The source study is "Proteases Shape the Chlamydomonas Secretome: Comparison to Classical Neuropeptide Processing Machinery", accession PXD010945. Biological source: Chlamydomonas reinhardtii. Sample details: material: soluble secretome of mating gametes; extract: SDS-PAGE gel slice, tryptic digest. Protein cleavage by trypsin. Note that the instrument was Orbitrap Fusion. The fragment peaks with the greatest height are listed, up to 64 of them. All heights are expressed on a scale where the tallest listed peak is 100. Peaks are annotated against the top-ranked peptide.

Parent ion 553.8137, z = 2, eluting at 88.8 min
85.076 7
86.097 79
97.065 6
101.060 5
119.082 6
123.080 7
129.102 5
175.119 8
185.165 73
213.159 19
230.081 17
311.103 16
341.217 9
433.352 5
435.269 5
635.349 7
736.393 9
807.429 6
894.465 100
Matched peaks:
175.119 y1
435.269 y3
635.349 y5
736.393 y6
807.429 y7
894.465 y8
213.159 b2
185.165 a2
86.097 L/I immonium
Peptide: LVSATAELFR
ID confidence: 99%
Modified residues: none
Chemical formula: C50H83N13O15
Mass error: -0.3 ppm
Explained intensity: 79%
Protein's organism: Chlamydomonas reinhardtii
Precursor neutral mass: 1105.613 Da